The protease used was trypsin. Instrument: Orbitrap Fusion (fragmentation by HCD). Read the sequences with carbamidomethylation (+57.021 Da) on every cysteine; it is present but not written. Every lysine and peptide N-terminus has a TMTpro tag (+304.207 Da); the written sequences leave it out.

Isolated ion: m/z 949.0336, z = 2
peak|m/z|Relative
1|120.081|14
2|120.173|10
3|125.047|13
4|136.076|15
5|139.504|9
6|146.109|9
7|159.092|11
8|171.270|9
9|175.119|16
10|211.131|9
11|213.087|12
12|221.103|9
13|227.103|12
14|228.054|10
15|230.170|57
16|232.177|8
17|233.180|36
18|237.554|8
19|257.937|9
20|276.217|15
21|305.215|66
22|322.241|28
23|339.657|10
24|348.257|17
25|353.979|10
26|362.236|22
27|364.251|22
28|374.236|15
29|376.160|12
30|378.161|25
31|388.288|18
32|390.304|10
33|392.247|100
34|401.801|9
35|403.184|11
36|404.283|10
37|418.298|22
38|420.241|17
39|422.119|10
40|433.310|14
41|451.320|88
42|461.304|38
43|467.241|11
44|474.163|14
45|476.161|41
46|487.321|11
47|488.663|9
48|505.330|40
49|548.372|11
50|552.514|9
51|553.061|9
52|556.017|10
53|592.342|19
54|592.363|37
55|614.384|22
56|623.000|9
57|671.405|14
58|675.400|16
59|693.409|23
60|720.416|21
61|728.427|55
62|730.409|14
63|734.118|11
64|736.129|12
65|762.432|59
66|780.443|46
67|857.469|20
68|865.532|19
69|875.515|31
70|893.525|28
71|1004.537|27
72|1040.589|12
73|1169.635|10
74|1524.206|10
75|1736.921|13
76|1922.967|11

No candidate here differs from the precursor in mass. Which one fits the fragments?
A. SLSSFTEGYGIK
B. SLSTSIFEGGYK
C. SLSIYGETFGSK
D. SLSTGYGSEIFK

The answer is SLSTSIFEGGYK, option B. For the b and y ions, the match counts are 4 for A, 14 for B, 4 for C and 5 for D.

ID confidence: 0.99
Fragment matches:
120.08 → F immonium
136.08 → Y immonium
305.22 → cleaved tag
364.25 → a_1
392.25 → b_1
433.31 → y_1-H2O
451.32 → y_1
487.32 → b_2-H2O
505.33 → b_2
592.36 → b_3
614.38 → y_2
671.41 → y_3
675.40 → b_4-H2O
693.41 → b_4
728.43 → y_4
762.43 → b_5-H2O
780.44 → b_5
857.47 → y_5
865.53 → a_6
875.52 → b_6-H2O
893.53 → b_6
1004.54 → y_6
1040.59 → b_7
1169.64 → b_8